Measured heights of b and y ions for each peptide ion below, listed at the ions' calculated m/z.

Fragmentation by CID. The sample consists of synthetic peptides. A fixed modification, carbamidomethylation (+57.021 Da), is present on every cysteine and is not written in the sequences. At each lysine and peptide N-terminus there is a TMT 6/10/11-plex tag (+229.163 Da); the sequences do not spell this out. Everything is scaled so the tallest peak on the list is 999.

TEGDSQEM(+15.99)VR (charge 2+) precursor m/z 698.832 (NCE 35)
- 632.31,999 [b4]
- 765.36,699 [y6]
- 976.44,230 [b7]
- 460.26,150 [b2]
- 937.40,140 [y8]
- 1222.55,120 [b9]
- 847.40,80 [b6]
- 1066.45,80 [y9]
- 1123.48,70 [b8]
- 421.22,60 [y3]
- 719.34,60 [b5]
- 331.22,30 [b1]
- 274.19,20 [y2]
- 517.28,20 [b3]
- 550.27,20 [y4]
- 880.38,10 [y7]

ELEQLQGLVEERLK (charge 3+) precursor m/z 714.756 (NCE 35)
- 892.53,999 [y13++]
- 387.76,761 [y4++]
- 771.46,642 [y11++]
- 601.34,476 [b3]
- 729.40,452 [b4]
- 323.23,428 [y3++]
- 376.28,404 [y1]
- 489.36,404 [y2]
- 835.99,380 [y12++]
- 827.45,357 [b12++]
- 359.21,309 [b1]
- 472.30,262 [b2]
- 650.89,262 [y9++]
- 842.48,262 [b5]
- 884.00,262 [b13++]
- 970.54,214 [b6]
- 1027.56,214 [b7]
- 1368.76,214 [b10]
- 1140.65,190 [b8]
- 586.86,166 [y8++]
- 501.81,119 [y6++]
- 903.55,119 [y5]
- 1172.72,119 [y8]
- 1497.80,119 [b11]
- 707.43,95 [y10++]
- 774.50,95 [y4]
- 1002.61,95 [y6]
- 1239.71,95 [b9]
- 452.28,48 [y5++]
- 558.35,48 [y7++]
- 645.46,48 [y3]
- 1300.78,48 [y9]
- 1115.70,24 [y7]

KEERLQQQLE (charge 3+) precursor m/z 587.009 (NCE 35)
- 749.94,999 [b8++]
- 806.48,266 [b9++]
- 457.76,216 [y7++]
- 685.91,200 [b7++]
- 621.88,166 [b6++]
- 358.74,83 [b2++]
- 423.26,67 [b3++]
- 261.14,50 [y2]
- 557.85,33 [b5++]
- 914.51,33 [y7]
- 1043.55,33 [y8]
- 294.22,17 [b1++]
- 517.26,17 [y4]
- 716.47,17 [b2]

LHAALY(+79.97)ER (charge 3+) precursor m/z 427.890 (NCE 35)
- 276.18,999 [b3++]
- 311.70,839 [b4++]
- 480.31,779 [b2]
- 660.28,779 [y4]
- 240.66,719 [b2++]
- 547.19,480 [y3]
- 731.31,430 [y5]
- 401.68,380 [y6++]
- 330.64,290 [y4++]
- 343.25,200 [b1]
- 489.75,150 [b6++]
- 368.24,140 [b5++]
- 366.16,130 [y5++]
- 622.39,130 [b4]
- 554.28,120 [b7++]
- 551.35,110 [b3]
- 802.35,90 [y6]
- 304.16,60 [y2]
- 175.12,50 [y1]
- 735.47,10 [b5]

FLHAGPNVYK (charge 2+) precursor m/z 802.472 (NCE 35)
- 906.52,999 [y6]
- 977.56,689 [y7]
- 698.42,649 [b4]
- 627.38,629 [b3]
- 1114.62,460 [y8]
- 490.32,410 [b2]
- 377.24,380 [b1]
- 849.50,350 [y5]
- 539.34,270 [y2]
- 755.44,250 [b5]
- 376.28,240 [y1]
- 1228.67,180 [b9]
- 1065.60,160 [b8]
- 1227.70,160 [y9]
- 614.36,100 [y9++]
- 557.81,90 [y8++]
- 638.41,80 [y3]
- 966.54,60 [b7]
- 752.45,40 [y4]
- 378.22,30 [b5++]
- 483.77,30 [b7++]
- 489.28,20 [y7++]
- 852.49,20 [b6]
- 533.31,10 [b8++]

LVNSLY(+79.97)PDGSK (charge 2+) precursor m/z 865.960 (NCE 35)
- 520.33,999 [y3]
- 1211.59,649 [b8]
- 732.41,460 [y5]
- 999.51,390 [b6]
- 756.48,200 [b5]
- 442.32,190 [b2]
- 556.37,190 [b3]
- 343.25,130 [b1]
- 643.40,110 [b4]
- 975.44,110 [y6]
- 1175.55,110 [y8]
- 1289.60,110 [y9]
- 376.28,100 [y1]
- 1388.67,60 [y10]
- 1088.52,50 [y7]
- 463.31,30 [y2]
- 635.36,30 [y4]
- 588.28,20 [y8++]
- 1096.56,20 [b7]
- 1268.61,20 [b9]
- 1355.64,20 [b10]

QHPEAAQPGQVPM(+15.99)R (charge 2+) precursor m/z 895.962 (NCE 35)
- 495.29,999 [b2]
- 1296.64,999 [y12]
- 991.52,749 [b7]
- 358.23,500 [b1]
- 800.41,500 [y7]
- 1372.72,500 [b11]
- 721.38,250 [b4]

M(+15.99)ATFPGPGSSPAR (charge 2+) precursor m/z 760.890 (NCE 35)
- 825.42,999 [y9]
- 728.37,799 [y8]
- 1144.57,360 [y12]
- 972.49,350 [y10]
- 1073.54,240 [y11]
- 549.29,160 [b3]
- 377.21,140 [b1]
- 671.35,100 [y7]
- 1178.57,100 [b10]
- 448.24,80 [b2]
- 850.43,80 [b6]
- 343.21,70 [y3]
- 430.24,70 [y4]
- 413.21,50 [y9++]
- 1091.54,40 [b9]
- 1346.66,40 [b12]
- 486.75,30 [y10++]
- 287.65,20 [y6++]
- 517.27,20 [y5]
- 574.29,20 [y6]
- 1004.51,20 [b8]

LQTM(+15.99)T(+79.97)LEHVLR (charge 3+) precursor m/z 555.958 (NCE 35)
- 653.37,999 [y5]
- 383.73,749 [y6++]
- 262.67,500 [y4++]
- 387.27,500 [y3]
- 471.31,500 [b2]
- 640.30,500 [b8++]
- 175.12,250 [y1]
- 288.20,250 [y2]
- 547.76,250 [y8++]
- 572.36,250 [b3]
- 689.84,250 [b9++]
- 746.38,250 [b10++]

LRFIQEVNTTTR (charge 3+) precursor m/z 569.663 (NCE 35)
- 508.81,999 [b6++]
- 615.36,584 [b8++]
- 691.37,547 [y6]
- 592.30,490 [y5]
- 665.89,452 [b9++]
- 558.34,415 [b7++]
- 444.29,320 [b5++]
- 766.94,302 [b11++]
- 820.42,302 [y7]
- 478.26,189 [y4]
- 716.41,170 [b10++]
- 250.18,151 [b2++]
- 948.47,151 [y8]
- 175.12,113 [y1]
- 759.51,113 [b4]
- 377.21,94 [y3]
- 682.87,94 [y11++]
- 323.72,75 [b3++]
- 343.25,75 [b1]
- 380.26,75 [b4++]
- 499.36,75 [b2]
- 1016.61,75 [b6]
- 276.17,57 [y2]
- 531.28,57 [y9++]
- 1061.56,57 [y9]
- 887.57,38 [b5]
- 1115.68,38 [b7]
- 1208.63,38 [y10]
- 474.74,19 [y8++]

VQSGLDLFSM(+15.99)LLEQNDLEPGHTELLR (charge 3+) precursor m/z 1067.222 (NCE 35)
- 922.51,999 [y8]
- 942.55,345 [b7]
- 829.46,254 [b6]
- 1089.61,236 [b8]
- 1513.27,200 [b25++]
- 1051.55,182 [y9]
- 1328.67,182 [y23++]
- 1549.85,182 [b12]
- 1012.51,164 [y17++]
- 1056.03,127 [y18++]
- 1129.56,127 [y19++]
- 1176.65,127 [b9]
- 1279.66,127 [y11]
- 1285.14,127 [b21++]
- 1436.77,127 [b11]
- 1521.77,127 [y13]
- 461.76,109 [y8++]
- 631.38,109 [y5]
- 1164.64,109 [y10]
- 1323.68,109 [b10]
- 1678.89,109 [b13]
- 1335.67,91 [b22++]
- 1393.71,91 [y12]
- 1650.81,91 [y14]
- 582.82,73 [y10++]
- 714.43,73 [b5]
- 768.44,73 [y6]
- 825.46,73 [y7]
- 825.91,73 [y14++]
- 882.45,73 [y15++]
- 1243.62,73 [y21++]
- 1400.19,73 [b23++]
- 530.33,54 [y4]
- 544.33,54 [b3]
- 601.35,54 [b4]
- 938.99,54 [y16++]
- 1186.10,54 [y20++]
- 1372.18,54 [y24++]
- 1436.21,54 [y25++]
- 401.29,36 [y3]
- 457.30,36 [b2]
- 526.28,36 [y9++]
- 640.34,36 [y11++]
- 697.36,36 [y12++]
- 761.39,36 [y13++]
- 1300.16,36 [y22++]
- 1456.73,36 [b24++]
- 329.24,18 [b1]
- 384.72,18 [y6++]
- 413.23,18 [y7++]